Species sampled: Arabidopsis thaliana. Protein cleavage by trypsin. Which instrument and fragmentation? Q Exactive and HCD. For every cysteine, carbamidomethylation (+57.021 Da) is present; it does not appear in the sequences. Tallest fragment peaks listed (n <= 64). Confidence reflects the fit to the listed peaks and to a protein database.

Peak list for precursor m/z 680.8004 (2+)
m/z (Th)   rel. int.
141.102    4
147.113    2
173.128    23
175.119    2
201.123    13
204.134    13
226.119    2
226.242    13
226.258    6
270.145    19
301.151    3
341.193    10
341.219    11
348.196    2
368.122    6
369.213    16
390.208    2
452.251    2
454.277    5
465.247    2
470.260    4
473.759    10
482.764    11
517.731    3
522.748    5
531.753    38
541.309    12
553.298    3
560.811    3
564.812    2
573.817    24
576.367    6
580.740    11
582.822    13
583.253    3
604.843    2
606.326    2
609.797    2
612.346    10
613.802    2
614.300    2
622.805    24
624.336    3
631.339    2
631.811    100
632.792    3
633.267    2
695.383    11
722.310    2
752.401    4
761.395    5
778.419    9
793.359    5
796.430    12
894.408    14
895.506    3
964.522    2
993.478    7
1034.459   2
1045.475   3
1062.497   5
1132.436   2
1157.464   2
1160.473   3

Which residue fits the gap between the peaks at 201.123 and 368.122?
Delta = 166.999; match: serine (S) with phosphorylation (residue mass 166.998).

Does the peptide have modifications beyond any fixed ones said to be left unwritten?
Yes, it is modified: phosphorylation on S3 and phosphorylation on T6.

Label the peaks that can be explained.
147.113 y1; 204.134 y2; 341.193 y3; 454.277 y4; 541.309 y5; 612.346 y6; 793.359 y7; 894.408 y8; 993.478 y9; 1160.473 y10; 580.740 y10^2; 201.123 b2; 368.122 b3; 1157.464 b10; 695.383 y7-H3PO4; 348.196 y7-H3PO4^2; 796.430 y8-H3PO4; 895.506 y9-H3PO4; 1062.497 y10-H3PO4; 531.753 y10-H3PO4^2; 270.145 b3-H3PO4; 369.213 b4-H3PO4; 470.260 b5-H3PO4; 722.310 b7-H3PO4; 173.128 a2; 631.811 precursor-H3PO4^2

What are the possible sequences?
SLS(+79.97)VTT(+79.97)ASLHGK (0.99)